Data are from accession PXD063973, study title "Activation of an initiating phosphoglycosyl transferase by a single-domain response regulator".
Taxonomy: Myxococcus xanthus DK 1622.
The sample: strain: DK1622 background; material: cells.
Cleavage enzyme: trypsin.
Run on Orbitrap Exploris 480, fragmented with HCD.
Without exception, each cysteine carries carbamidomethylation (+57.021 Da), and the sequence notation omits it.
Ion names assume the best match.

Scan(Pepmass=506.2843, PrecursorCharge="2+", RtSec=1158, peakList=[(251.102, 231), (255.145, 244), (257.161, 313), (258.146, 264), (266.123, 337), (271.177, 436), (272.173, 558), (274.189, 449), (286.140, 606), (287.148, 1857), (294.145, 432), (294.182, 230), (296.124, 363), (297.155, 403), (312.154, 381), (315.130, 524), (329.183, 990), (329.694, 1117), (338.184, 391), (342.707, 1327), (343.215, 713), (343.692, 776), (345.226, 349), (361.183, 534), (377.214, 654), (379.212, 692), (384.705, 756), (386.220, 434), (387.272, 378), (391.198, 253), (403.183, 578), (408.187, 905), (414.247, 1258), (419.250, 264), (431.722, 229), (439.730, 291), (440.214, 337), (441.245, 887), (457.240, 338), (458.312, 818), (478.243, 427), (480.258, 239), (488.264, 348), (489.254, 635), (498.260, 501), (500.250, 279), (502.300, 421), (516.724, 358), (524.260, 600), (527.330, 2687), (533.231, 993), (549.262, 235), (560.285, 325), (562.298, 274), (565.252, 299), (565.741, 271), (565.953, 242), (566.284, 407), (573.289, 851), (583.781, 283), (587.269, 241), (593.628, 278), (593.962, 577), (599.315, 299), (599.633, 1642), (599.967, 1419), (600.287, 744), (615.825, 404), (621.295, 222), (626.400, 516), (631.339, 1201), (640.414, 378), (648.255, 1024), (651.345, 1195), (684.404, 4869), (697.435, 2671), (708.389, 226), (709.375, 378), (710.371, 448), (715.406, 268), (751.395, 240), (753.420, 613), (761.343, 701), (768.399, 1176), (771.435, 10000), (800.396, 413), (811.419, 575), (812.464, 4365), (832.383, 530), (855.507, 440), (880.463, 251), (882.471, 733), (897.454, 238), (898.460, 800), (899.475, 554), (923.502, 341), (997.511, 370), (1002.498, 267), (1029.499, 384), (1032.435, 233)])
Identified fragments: 255.145 y2-NH3, 272.173 y2, 315.130 b3, 414.247 y4, 527.330 y5, 640.414 y6, 651.345 b7-H2O, 697.435 y7, 812.464 y8, 923.502 y9-NH3
Top candidate: AQDGILAARP
Estimated confidence: confident
Other contenders: none
Elemental formula: C43H74N14O14; Calculated mass: 1010.5509 Da; Intensity explained: 19%; Cleavages seen: 6 of 9; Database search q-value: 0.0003; Precursor neutral mass: 1010.554 Da; Specificity: one end was not made by the enzyme